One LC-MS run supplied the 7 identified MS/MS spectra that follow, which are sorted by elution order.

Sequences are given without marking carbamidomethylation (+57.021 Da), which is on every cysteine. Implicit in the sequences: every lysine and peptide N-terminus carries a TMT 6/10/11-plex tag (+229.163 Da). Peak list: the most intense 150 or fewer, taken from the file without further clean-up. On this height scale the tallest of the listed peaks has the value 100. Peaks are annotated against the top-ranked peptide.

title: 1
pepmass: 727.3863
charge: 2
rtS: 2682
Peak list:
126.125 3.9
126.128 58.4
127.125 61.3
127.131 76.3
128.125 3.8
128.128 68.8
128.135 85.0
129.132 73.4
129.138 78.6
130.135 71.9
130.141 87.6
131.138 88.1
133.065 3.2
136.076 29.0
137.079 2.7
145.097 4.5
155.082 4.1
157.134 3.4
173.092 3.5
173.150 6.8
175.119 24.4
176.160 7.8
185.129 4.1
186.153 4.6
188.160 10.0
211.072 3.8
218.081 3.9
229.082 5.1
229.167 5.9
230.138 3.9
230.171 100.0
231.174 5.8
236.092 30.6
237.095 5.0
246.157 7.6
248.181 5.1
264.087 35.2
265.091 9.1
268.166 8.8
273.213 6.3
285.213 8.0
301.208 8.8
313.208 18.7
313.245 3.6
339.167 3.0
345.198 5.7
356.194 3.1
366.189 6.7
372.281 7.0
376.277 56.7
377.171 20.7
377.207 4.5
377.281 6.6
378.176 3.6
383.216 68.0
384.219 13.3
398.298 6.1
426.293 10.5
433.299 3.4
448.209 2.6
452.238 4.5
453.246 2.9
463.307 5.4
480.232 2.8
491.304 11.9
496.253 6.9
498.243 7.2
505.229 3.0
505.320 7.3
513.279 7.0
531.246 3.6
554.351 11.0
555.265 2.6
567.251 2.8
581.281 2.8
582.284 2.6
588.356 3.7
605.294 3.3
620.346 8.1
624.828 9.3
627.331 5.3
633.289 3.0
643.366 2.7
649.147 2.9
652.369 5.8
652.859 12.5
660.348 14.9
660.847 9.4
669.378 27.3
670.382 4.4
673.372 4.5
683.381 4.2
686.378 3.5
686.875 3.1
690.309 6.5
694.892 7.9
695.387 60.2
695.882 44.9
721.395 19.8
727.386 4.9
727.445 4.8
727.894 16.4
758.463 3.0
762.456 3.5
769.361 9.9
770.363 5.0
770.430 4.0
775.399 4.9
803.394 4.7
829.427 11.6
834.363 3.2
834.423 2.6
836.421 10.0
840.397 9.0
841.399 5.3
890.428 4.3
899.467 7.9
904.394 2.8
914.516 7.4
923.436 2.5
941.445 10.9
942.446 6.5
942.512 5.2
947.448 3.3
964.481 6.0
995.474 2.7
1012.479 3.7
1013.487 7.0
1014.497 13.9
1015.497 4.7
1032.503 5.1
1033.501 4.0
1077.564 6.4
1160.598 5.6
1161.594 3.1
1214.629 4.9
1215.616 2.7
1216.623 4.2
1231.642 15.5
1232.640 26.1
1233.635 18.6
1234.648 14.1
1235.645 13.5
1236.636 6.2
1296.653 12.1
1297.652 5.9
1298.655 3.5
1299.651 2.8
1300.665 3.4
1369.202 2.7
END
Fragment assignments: 376.277 y(1) +K; 491.304 y(2) +D; 620.346 y(3) +E; 721.395 y(4) +T; 836.421 y(5) +D; 964.481 y(6) +Q; 1077.564 y(7) +L; 377.207 b(1) +M[+15.9949]; 834.423 b(5); 947.448 y(6)-17; 426.293 b(2)-64; 554.351 b(3)-64; 669.378 b(4)-64; 770.430 b(5)-64; 899.467 b(6)-64; 1014.497 b(7)-64; 695.387 parent-64(2+); 727.386 parent(2+); 230.171 cleaved tag; 126.125 reporter ion; 126.128 reporter ion; 127.125 reporter ion; 127.131 reporter ion; 128.125 reporter ion; 128.128 reporter ion; 128.135 reporter ion; 129.132 reporter ion; 129.138 reporter ion; 130.135 reporter ion; 130.141 reporter ion; 131.138 reporter ion; 231.174 cleaved tag+i; 377.281 y(1)+i; 670.382 b(4)-64+i; 1015.497 b(7)-64+i
Assignment: M[+15.9949]LQDTEDK
Confidence: 0.90
Neutral mass: 1452.758 Da

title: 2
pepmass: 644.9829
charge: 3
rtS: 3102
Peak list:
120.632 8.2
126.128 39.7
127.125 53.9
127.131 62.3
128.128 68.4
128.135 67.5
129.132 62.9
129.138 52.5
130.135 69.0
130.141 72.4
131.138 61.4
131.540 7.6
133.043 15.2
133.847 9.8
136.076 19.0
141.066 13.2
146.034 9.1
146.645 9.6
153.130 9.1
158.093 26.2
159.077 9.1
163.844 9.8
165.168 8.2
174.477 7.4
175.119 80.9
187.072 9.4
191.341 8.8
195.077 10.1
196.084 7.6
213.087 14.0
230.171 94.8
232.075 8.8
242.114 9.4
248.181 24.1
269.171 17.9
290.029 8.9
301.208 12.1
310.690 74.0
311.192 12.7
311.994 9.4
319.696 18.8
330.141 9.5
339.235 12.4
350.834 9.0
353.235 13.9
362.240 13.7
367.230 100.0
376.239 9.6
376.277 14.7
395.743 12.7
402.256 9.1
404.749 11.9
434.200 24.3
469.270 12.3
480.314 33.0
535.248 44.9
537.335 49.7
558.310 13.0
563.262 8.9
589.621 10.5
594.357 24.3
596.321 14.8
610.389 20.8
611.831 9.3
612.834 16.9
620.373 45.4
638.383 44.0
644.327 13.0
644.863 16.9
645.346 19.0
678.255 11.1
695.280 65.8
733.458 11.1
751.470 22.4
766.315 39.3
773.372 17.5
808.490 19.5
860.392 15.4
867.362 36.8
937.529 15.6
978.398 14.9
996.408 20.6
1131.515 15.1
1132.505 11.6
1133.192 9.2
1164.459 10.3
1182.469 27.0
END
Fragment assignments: 175.119 y(1) +R; 434.200 y(4) +SGD; 535.248 y(5) +T; 695.280 y(6) +C; 766.315 y(7) +A; 867.362 y(8) +T; 996.408 y(9) +E; 1182.469 y(11) +GE; 367.230 b(1) +H; 480.314 b(2) +L; 537.335 b(3) +G; 269.171 b(3)(2+); 638.383 b(4) +T; 319.696 b(4)(2+); 751.470 b(5) +L; 376.239 b(5)(2+); 808.490 b(6) +G; 404.749 b(6)(2+); 937.529 b(7) +E; 469.270 b(7)(2+); 158.093 y(1)-17; 330.141 y(3)-17; 678.255 y(6)-17; 978.398 y(9)-18; 1164.459 y(11)-18; 620.373 b(4)-18; 310.690 b(4)-18(2+); 733.458 b(5)-18; 395.743 b(6)-18(2+); 339.235 a(1); 610.389 a(4); 141.066 int GT-18; 159.077 int GT; 187.072 int GE; 232.075 int AC; 133.043 C(cam) immonium; 230.171 cleaved tag; 126.128 reporter ion; 127.125 reporter ion; 127.131 reporter ion; 128.128 reporter ion; 128.135 reporter ion; 129.132 reporter ion; 129.138 reporter ion; 130.135 reporter ion; 130.141 reporter ion; 131.138 reporter ion; 311.192 b(4)-18(2+)+i
Assignment: HLGTLGEETACTSGDR
Confidence: 0.99
Taxon: Mus musculus | Neutral mass: 1931.927 Da

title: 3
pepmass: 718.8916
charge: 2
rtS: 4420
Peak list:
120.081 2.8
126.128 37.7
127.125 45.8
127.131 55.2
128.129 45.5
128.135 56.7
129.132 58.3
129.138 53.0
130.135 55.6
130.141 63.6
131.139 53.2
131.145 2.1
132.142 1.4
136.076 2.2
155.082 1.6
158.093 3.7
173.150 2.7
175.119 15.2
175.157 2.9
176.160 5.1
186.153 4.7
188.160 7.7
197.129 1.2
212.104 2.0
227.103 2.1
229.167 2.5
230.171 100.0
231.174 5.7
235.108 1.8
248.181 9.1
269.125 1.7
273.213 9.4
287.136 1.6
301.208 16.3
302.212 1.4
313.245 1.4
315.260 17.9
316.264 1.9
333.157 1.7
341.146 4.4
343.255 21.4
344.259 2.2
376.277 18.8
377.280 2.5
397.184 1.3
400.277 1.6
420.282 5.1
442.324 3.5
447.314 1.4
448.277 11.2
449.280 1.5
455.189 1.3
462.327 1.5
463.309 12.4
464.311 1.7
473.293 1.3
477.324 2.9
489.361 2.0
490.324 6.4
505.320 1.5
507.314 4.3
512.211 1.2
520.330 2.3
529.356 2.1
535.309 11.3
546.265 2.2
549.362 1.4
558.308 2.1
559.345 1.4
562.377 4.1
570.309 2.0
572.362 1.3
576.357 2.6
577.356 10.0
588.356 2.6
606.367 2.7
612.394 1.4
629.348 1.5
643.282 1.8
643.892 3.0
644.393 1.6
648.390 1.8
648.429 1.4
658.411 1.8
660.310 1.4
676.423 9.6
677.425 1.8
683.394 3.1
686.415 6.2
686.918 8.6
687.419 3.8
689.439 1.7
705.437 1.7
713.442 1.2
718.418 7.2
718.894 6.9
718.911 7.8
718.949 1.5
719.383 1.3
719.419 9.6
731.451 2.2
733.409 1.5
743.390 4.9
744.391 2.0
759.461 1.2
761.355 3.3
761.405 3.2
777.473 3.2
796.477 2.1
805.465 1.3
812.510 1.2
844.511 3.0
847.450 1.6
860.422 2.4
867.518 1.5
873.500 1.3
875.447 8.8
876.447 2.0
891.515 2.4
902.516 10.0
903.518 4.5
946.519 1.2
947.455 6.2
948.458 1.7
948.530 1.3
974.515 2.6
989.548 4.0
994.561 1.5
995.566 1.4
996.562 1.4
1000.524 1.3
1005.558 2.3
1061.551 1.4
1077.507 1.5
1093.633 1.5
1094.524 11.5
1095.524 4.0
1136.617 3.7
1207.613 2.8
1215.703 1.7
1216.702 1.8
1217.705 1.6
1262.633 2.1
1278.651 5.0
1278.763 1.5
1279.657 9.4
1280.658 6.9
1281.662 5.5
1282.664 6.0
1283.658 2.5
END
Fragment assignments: 175.119 y(1) +R; 546.265 y(5); 660.310 y(6) +N; 761.355 y(7) +T; 860.422 y(8) +V; 947.455 y(9) +S; 1094.524 y(10) +F; 343.255 b(1) +I; 490.324 b(2) +F; 577.356 b(3) +S; 676.423 b(4) +V; 777.473 b(5) +T; 891.515 b(6) +N; 948.530 b(7) +G; 1005.558 b(8) +G; 158.093 y(1)-17; 287.136 y(2)-17; 643.282 y(6)-17; 1077.507 y(10)-17; 559.345 b(3)-18; 658.411 b(4)-18; 759.461 b(5)-18; 873.500 b(6)-18; 315.260 a(1); 462.327 a(2); 549.362 a(3); 648.429 a(4); 718.894 parent(2+); 120.081 F immonium; 230.171 cleaved tag; 126.128 reporter ion; 127.125 reporter ion; 127.131 reporter ion; 128.129 reporter ion; 128.135 reporter ion; 129.132 reporter ion; 129.138 reporter ion; 130.135 reporter ion; 130.141 reporter ion; 131.139 reporter ion; 131.145 reporter ion; 132.142 reporter ion+i; 231.174 cleaved tag+i; 316.264 a(1)+i; 344.259 b(1)+i; 677.425 b(4)+i; 948.458 y(9)+i; 1095.524 y(10)+i
Assignment: IFSVTNGGQER
Confidence: 0.99
Taxon: Mus musculus | Neutral mass: 1435.769 Da

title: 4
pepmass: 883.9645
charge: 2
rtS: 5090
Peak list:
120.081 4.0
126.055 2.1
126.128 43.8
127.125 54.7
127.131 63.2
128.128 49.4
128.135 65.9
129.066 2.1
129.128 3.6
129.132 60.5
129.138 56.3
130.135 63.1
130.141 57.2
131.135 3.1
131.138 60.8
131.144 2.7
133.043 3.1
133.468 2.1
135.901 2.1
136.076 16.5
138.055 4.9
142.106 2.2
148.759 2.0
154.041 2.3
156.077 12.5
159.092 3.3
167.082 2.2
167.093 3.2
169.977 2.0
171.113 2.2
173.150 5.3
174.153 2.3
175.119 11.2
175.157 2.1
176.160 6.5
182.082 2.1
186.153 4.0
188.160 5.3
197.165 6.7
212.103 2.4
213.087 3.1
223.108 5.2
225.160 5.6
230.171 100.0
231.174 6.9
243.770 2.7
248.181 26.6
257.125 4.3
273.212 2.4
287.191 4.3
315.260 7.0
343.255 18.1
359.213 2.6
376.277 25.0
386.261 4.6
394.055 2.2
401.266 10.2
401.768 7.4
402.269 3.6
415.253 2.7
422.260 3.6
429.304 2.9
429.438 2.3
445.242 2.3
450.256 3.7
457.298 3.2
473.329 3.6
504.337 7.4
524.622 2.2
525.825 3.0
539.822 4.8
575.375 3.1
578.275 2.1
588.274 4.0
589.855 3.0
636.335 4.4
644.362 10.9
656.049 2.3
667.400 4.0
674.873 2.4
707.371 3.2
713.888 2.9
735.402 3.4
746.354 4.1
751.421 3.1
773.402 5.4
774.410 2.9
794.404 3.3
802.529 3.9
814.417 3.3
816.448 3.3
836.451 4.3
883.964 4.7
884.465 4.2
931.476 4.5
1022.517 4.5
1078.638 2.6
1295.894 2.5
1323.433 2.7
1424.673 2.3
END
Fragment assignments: 376.277 y(1) +K; 504.337 y(2) +Q; 575.375 y(3) +A; 735.402 y(4) +C; 836.451 y(5) +T; 1424.673 y(10); 343.255 b(1) +L; 644.362 b(3) +WD; 773.402 b(4) +E; 931.476 b(6) +AS; 315.260 a(1); 883.964 parent(2+); 133.043 C(cam) immonium; 159.092 W immonium; 230.171 cleaved tag; 126.128 reporter ion; 127.125 reporter ion; 127.131 reporter ion; 128.128 reporter ion; 128.135 reporter ion; 129.128 reporter ion; 129.132 reporter ion; 129.138 reporter ion; 130.135 reporter ion; 130.141 reporter ion; 131.135 reporter ion; 131.138 reporter ion; 131.144 reporter ion; 231.174 cleaved tag+i; 774.410 b(4)+i; 884.465 parent(2+)+i
Assignment: LWDEASTCAQK
Confidence: 0.99
Taxon: Mus musculus | Neutral mass: 1765.914 Da

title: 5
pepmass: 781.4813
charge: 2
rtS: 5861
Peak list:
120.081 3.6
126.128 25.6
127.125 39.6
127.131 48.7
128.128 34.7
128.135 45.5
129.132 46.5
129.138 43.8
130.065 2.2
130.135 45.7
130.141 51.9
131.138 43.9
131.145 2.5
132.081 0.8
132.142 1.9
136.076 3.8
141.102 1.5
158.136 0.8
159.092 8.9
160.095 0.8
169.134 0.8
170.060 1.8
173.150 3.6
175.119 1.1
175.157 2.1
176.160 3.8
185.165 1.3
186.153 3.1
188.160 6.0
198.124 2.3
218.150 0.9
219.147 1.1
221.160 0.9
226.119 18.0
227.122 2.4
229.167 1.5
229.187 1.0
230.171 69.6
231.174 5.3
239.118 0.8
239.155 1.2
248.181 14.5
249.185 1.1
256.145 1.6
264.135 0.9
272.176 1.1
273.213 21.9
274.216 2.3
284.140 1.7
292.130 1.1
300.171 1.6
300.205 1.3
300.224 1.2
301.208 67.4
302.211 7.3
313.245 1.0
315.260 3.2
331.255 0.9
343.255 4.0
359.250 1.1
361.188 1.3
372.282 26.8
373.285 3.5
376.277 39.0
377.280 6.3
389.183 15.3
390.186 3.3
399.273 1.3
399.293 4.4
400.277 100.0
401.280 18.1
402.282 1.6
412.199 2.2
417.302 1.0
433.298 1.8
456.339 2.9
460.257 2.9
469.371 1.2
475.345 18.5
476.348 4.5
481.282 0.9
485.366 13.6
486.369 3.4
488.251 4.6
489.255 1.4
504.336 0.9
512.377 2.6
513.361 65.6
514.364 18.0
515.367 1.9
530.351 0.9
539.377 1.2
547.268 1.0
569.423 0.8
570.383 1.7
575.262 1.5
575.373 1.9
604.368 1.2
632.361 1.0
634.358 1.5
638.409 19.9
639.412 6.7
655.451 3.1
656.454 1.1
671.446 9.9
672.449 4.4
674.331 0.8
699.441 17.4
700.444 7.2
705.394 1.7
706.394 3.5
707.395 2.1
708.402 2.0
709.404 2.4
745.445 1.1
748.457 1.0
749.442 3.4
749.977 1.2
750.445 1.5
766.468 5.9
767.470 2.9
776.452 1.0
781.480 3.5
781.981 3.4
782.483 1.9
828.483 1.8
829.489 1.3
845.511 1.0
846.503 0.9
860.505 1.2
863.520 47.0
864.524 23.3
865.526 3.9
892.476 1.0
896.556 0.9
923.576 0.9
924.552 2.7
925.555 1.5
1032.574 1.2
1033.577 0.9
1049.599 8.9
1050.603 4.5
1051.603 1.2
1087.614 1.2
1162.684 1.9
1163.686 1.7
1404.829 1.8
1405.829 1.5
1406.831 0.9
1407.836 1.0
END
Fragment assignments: 376.277 y(1) +K; 475.345 y(2) +V; 638.409 y(3) +Y; 766.468 y(4) +Q; 863.520 y(5) +P; 1049.599 y(6) +W; 1162.684 y(7) +I; 301.208 b(1) +A; 400.277 b(2) +V; 513.361 b(3) +I; 699.441 b(4) +W; 924.552 b(6) +PQ; 1087.614 b(7) +Y; 359.250 y(1)-17; 748.457 y(4)-18; 749.442 y(4)-17; 1032.574 y(6)-17; 273.213 a(1); 372.282 a(2); 485.366 a(3); 671.446 a(4); 896.556 a(6); 781.480 parent(2+); 198.124 int PQ-28; 226.119 int PQ; 256.145 int WP-28; 264.135 int QY-28; 272.176 int IW-28; 284.140 int WP; 292.130 int QY; 300.171 int IW; 389.183 int PQY; 412.199 int WPQ; 488.251 int PQYV; 575.262 int WPQY; 136.076 Y immonium; 159.092 W immonium; 230.171 cleaved tag; 126.128 reporter ion; 127.125 reporter ion; 127.131 reporter ion; 128.128 reporter ion; 128.135 reporter ion; 129.132 reporter ion; 129.138 reporter ion; 130.135 reporter ion; 130.141 reporter ion; 131.138 reporter ion; 131.145 reporter ion; 132.142 reporter ion+i; 160.095 W immonium+i; 227.122 int PQ+i; 231.174 cleaved tag+i; 274.216 a(1)+i; 302.211 b(1)+i; 373.285 a(2)+i; 377.280 y(1)+i; 390.186 int PQY+i; 401.280 b(2)+i; 402.282 b(2)+2i; 476.348 y(2)+i; 486.369 a(3)+i; 489.255 int PQYV+i; 514.364 b(3)+i; 515.367 b(3)+2i; 639.412 y(3)+i; 672.449 a(4)+i; 700.444 b(4)+i; 750.445 y(4)-17+i; 767.470 y(4)+i; 781.981 parent(2+)+i; 782.483 parent(2+)+2i; 864.524 y(5)+i; 865.526 y(5)+2i; 925.555 b(6)+i; 1033.577 y(6)-17+i; 1050.603 y(6)+i; 1051.603 y(6)+2i; 1163.686 y(7)+i
Assignment: AVIWPQYVK
Confidence: 0.99
Taxon: Mus musculus | Neutral mass: 1560.948 Da

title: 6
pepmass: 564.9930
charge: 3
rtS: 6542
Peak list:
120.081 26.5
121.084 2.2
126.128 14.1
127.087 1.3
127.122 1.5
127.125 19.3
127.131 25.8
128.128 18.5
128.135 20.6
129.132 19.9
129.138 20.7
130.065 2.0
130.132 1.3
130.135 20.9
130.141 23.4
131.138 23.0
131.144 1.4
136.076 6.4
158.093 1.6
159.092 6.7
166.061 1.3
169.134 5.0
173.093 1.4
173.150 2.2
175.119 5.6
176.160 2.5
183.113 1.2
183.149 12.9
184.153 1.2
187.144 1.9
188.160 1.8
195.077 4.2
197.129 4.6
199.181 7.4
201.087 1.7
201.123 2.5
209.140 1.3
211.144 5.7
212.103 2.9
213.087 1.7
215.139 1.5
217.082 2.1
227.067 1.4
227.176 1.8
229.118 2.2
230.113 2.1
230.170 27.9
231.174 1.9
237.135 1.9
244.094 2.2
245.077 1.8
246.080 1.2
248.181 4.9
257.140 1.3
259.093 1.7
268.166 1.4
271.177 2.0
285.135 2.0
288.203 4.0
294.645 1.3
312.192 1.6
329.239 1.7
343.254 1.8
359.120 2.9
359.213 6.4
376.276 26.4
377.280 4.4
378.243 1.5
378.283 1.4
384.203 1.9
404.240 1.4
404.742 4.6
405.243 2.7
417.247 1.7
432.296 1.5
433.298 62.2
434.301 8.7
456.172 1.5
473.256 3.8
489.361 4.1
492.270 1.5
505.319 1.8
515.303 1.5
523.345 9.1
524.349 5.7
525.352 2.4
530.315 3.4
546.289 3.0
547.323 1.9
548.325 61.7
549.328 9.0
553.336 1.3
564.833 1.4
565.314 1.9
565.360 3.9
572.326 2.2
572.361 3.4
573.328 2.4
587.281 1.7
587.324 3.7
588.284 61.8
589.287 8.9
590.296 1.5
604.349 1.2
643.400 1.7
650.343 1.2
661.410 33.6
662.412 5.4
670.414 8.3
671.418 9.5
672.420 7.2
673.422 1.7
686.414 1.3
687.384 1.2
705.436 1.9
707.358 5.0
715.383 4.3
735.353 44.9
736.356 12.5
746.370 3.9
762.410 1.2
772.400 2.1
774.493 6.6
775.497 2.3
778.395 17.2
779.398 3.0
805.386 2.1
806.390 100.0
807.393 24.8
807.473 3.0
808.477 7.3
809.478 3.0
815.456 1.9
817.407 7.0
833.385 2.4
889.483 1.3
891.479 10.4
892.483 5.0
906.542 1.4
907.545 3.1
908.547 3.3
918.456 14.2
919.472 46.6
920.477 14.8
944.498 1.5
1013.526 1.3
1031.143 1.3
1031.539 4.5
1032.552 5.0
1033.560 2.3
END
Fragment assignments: 376.276 y(1) +K; 433.298 y(2) +G; 548.325 y(3) +D; 661.410 y(4) +I; 774.493 y(5) +I; 359.213 b(1) +E; 473.256 b(2) +N; 588.284 b(3) +D; 735.353 b(4) +F; 806.390 b(5) +A; 919.472 b(6) +L; 1032.552 b(7) +I; 530.315 y(3)-18; 643.400 y(4)-18; 707.358 a(4); 778.395 a(5); 891.479 a(6); 199.181 int LI-28; 201.123 int ID-28; 227.176 int LI; 229.118 int ID; 120.081 F immonium; 230.170 cleaved tag; 126.128 reporter ion; 127.122 reporter ion; 127.125 reporter ion; 127.131 reporter ion; 128.128 reporter ion; 128.135 reporter ion; 129.132 reporter ion; 129.138 reporter ion; 130.132 reporter ion; 130.135 reporter ion; 130.141 reporter ion; 131.138 reporter ion; 131.144 reporter ion; 121.084 F immonium+i; 231.174 cleaved tag+i; 377.280 y(1)+i; 378.283 y(1)+2i; 434.301 y(2)+i; 549.328 y(3)+i; 589.287 b(3)+i; 662.412 y(4)+i; 736.356 b(4)+i; 775.497 y(5)+i; 779.398 a(5)+i; 807.393 b(5)+i; 892.483 a(6)+i; 920.477 b(6)+i; 1033.560 b(7)+i
Assignment: ENDFALIIDGK
Confidence: 0.99
Taxon: Mus musculus | Neutral mass: 1691.957 Da

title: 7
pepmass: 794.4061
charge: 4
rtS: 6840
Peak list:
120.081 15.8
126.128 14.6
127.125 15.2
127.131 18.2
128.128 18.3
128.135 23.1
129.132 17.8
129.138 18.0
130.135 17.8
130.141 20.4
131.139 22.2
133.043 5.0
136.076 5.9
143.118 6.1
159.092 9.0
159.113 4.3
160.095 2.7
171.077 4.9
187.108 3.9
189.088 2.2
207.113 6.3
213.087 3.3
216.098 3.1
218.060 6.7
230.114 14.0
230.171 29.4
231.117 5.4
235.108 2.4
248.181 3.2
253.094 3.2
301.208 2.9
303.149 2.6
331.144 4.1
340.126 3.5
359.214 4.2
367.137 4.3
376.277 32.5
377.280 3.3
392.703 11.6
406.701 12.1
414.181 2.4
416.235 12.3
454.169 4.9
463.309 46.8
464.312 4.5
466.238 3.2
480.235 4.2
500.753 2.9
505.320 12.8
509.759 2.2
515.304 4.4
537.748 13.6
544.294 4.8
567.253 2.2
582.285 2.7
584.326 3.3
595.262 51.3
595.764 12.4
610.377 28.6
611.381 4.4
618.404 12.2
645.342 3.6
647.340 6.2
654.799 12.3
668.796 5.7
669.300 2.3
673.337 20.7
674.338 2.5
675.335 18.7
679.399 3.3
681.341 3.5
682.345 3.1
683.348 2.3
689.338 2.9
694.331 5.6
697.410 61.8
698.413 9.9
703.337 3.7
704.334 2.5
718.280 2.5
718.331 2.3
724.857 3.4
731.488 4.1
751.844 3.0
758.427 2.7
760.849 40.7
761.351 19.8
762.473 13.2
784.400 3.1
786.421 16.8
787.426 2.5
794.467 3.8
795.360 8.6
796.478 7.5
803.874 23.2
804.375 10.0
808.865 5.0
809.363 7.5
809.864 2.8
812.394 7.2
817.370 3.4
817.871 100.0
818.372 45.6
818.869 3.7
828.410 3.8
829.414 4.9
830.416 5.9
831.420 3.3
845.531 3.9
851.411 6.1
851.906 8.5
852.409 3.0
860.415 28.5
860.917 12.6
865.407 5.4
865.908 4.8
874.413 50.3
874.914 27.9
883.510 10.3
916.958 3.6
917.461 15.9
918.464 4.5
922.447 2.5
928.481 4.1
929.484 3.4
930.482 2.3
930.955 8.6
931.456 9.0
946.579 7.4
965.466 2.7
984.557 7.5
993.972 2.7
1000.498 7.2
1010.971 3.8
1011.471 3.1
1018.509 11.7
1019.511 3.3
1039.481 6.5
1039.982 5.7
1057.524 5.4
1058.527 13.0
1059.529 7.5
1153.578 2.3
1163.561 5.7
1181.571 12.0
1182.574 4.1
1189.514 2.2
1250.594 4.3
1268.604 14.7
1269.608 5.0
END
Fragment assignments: 376.277 y(1) +K; 463.309 y(2) +S; 610.377 y(3) +F; 697.410 y(4) +S; 796.478 y(5) +V; 883.510 y(6) +S; 984.557 y(7) +T; 301.208 b(1) +A; 416.235 b(2) +D; 544.294 b(3) +Q; 673.337 b(4) +E; 786.421 b(5) +L; 917.461 b(6) +M; 1018.509 b(7) +T; 1181.571 b(8) +Y; 1268.604 b(9) +S; 703.337 b(10)(2+) +H; 760.849 b(11)(2+) +D; 817.871 b(12)(2+) +N; 874.413 b(13)(2+) +I; 930.955 b(14)(2+) +I; 1010.971 b(15)(2+) +C; 1039.481 b(16)(2+) +G; 679.399 y(4)-18; 1000.498 b(7)-18; 1163.561 b(8)-18; 1250.594 b(9)-18; 694.331 b(10)-18(2+); 751.844 b(11)-18(2+); 808.865 b(12)-18(2+); 809.363 b(12)-17(2+); 865.407 b(13)-18(2+); 922.447 b(14)-17(2+); 645.342 a(4); 758.427 a(5); 1153.578 a(8); 159.113 int SV-28; 171.077 int TS-18; 187.108 int SV; 189.088 int TS; 207.113 int SF-28; 218.060 int CG; 235.108 int SF; 253.094 int HD; 331.144 int ICG; 340.126 int SHD; 367.137 int HDN; 454.169 int SHDN; 120.081 F immonium; 133.043 C(cam) immonium; 136.076 Y immonium; 230.171 cleaved tag; 126.128 reporter ion; 127.125 reporter ion; 127.131 reporter ion; 128.128 reporter ion; 128.135 reporter ion; 129.132 reporter ion; 129.138 reporter ion; 130.135 reporter ion; 130.141 reporter ion; 131.139 reporter ion; 377.280 y(1)+i; 464.312 y(2)+i; 611.381 y(3)+i; 674.338 b(4)+i; 698.413 y(4)+i; 761.351 b(11)(2+)+i; 787.426 b(5)+i; 809.864 b(12)-17(2+)+i; 818.372 b(12)(2+)+i; 818.869 b(12)(2+)+2i; 865.908 b(13)-18(2+)+i; 874.914 b(13)(2+)+i; 918.464 b(6)+i; 931.456 b(14)(2+)+i; 1011.471 b(15)(2+)+i; 1019.511 b(7)+i; 1039.982 b(16)(2+)+i; 1182.574 b(8)+i; 1269.608 b(9)+i
Assignment: ADQELMTYSHDNIICGITSVSFSK
Confidence: 0.99
Taxon: Mus musculus | Neutral mass: 3173.595 Da
Looks chimeric with: EVGCHFDDFVTNLIEK/3 at m/z 794.41, with 505.320 y(2); 515.304 b(3); 618.404 y(3); 675.335 b(4); 731.488 y(4); 812.394 b(5); 845.531 y(5); 946.579 y(6); 1189.514 b(8)

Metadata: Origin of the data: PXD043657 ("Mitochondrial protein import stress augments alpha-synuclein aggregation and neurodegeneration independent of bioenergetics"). The sample analysed here came from Mus musculus. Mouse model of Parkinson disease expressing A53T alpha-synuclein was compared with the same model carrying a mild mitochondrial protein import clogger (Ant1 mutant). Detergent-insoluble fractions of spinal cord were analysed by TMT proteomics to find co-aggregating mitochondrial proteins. Digested with trypsin. Measured on Orbitrap Fusion Lumos.